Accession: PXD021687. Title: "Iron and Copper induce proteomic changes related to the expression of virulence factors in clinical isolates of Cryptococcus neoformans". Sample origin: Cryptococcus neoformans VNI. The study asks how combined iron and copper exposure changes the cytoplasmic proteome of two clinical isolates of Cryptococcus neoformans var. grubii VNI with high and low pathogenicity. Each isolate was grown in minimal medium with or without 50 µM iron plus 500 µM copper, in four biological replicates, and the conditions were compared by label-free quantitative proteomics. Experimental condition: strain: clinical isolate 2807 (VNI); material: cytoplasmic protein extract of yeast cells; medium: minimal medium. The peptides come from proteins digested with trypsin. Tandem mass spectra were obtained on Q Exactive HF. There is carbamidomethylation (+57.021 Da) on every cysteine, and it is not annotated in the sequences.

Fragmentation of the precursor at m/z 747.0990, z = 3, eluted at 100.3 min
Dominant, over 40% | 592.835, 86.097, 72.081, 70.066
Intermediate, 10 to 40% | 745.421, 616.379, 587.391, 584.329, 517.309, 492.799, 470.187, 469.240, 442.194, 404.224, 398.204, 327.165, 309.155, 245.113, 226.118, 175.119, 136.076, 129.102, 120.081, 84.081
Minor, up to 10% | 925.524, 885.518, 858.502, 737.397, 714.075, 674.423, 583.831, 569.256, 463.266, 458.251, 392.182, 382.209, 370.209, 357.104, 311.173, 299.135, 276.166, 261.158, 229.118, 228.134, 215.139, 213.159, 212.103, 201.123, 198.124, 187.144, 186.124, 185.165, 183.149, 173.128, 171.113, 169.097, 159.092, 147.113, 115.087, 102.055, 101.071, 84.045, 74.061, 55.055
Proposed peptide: KVFLVSPNVAPQTIEVLQTR
P(correct): 0.99
Modifications: none
Elemental formula: C102H171N27O29
Theoretical neutral mass: 2238.2736 Da
Precursor error: +0.7 ppm
Share of listed intensity explained: 75%
From protein: Glycine cleavage system P protein (CNAG_01594, J9VU52)
Observed mass: 2238.275 Da
Ion assignments: imm(V) (72.08), imm(L/I) (86.10), imm(P) (70.07), y10++ (592.84), b5+ (587.39), internal PQ (226.12), y6+ (745.42), imm(F) (120.08), y3+ (404.22), internal PQT (327.17), y4+ (517.31), y5+ (616.38), b9++ (492.80), imm(K-NH3) (84.08), internal VSPN (398.20), internal PQT-H2O (309.16), y1+ (175.12), y10-H2O++ M+1 (584.33), internal TI (215.14), y10-H2O++ (583.83), internal TI-CO (187.14), internal PN (212.10), y2+ (276.17), internal EV-CO (201.12), internal PQ-CO (198.12), imm(Q) (101.07), internal EV (229.12), imm(E) (102.06), internal LV (213.16), internal FL (261.16), y7+ (858.50), internal SPN (299.14), internal VA (171.11), b8+ (885.52), internal LV-CO (185.17), internal AP (169.10), internal PNVA (382.21), b6+ (674.42), internal PNV (311.17), imm(T) (74.06), imm(E-H2O) (84.05)